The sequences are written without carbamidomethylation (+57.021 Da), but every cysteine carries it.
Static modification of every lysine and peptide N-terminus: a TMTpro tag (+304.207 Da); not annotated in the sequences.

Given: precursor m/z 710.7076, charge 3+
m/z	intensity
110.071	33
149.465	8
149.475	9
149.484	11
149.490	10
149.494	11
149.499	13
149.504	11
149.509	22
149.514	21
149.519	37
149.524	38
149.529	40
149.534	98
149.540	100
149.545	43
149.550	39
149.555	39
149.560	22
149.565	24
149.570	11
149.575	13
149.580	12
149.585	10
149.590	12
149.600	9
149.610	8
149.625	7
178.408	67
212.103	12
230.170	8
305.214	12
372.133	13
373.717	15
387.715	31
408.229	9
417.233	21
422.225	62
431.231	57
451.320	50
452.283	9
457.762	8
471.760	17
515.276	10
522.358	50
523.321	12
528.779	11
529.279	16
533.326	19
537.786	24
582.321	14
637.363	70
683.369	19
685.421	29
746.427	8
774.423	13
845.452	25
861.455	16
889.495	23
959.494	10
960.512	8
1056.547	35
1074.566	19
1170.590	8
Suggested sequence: FANHSVNPNCYAK
ID confidence: high, 99%
Chemical formula: C82[13C]14H146N22[15N]4O26S
Calculated monoisotopic mass: 2129.0973 Da
Bonds covered: 12 of 12
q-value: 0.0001
Annotated peaks: 110.071 imm. H | 305.214 whole tag | 372.133 internal PNC | 387.715 b4²⁺ | 422.225 b5-H2O²⁺ | 431.231 b5²⁺ | 451.320 y1 | 452.283 b1 | 471.760 b6-H2O²⁺ | 522.358 y2 | 523.321 b2 | 528.779 y6²⁺ | 529.279 b7-NH3²⁺ | 537.786 b7²⁺ | 637.363 b3 | 685.421 y3 | 746.427 a4 | 774.423 b4 | 845.452 y4 | 861.455 b5 | 959.494 y5 | 1056.547 y6 | 1074.566 b7 | 1170.590 y7

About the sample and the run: Source organism: Homo sapiens. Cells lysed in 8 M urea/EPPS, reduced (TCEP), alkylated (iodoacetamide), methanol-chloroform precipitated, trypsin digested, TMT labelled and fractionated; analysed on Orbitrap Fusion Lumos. The protease here was trypsin. The measurements used Orbitrap Fusion Lumos as the mass spectrometer and HCD for fragmentation.